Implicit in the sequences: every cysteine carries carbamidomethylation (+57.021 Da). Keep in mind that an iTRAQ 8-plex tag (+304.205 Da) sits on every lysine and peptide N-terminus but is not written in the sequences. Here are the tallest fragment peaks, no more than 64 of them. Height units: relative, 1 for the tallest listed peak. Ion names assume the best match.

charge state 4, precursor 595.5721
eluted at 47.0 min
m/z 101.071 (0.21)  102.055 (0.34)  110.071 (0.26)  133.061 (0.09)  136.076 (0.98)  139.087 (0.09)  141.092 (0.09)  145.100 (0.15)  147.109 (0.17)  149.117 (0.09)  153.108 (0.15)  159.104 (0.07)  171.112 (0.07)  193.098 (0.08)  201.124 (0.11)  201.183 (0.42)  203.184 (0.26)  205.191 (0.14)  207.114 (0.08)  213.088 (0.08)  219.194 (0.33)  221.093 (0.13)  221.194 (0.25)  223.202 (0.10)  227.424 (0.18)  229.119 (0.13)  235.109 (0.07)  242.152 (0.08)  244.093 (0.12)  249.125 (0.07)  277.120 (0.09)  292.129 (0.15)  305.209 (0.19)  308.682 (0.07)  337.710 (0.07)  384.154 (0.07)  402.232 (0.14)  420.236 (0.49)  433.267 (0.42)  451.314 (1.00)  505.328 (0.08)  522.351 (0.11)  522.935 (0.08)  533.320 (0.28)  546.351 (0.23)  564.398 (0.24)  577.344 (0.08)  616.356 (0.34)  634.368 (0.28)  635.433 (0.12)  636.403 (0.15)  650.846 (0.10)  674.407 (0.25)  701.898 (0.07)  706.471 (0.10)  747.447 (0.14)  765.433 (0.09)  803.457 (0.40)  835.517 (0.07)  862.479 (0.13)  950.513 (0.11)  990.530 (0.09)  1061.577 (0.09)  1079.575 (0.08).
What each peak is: y1 451.314, y2 522.351, y3 636.403, y4 765.433, b1 420.236, b2 533.320, b3 634.368, b4 747.447, b5 862.479, b6 990.530, b7 1061.577, y9-H2O++ 650.846, b3-H2O 616.356, a2 505.328, int. AYG 292.129, int. YGY 384.154, immonium Q 101.071, immonium E 102.055, immonium Y 136.076, tag ion 305.209
Potential peptides:
1. DLTLDQAYGYAVENAK (0.99)
PTMs: only the fixed ones
Formula: C92[13C]14H167N25[15N]2O34
Calculated mass: 2378.2579 Da
Mass error: +0.6 ppm
Share of listed intensity explained: 45%
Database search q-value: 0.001
Further peaks fit a co-eluting peptide: QLQEFEAAIK (3+, m/z 595.68): b2 546.351, y2 564.398, y3 635.433, b3 674.407, y4 706.471, y5 835.517, b5 950.513

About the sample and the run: The sample under study is from Capra hircus. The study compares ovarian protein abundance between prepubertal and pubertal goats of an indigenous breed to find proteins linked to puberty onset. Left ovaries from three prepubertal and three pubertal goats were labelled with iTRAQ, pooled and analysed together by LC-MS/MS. Ovarian proteins extracted, trypsin digested, iTRAQ labelled and pooled; Easy-nLC 1200 C18 nano-LC (60 min gradient) coupled to Orbitrap Exploris 480, nano-ESI positive, data-dependent acquisition with HCD. Sample conditions: strain: Anhui white goat; material: ovary; itraq mix: prepubertal and pubertal ovaries. Digestion of the proteins employed trypsin.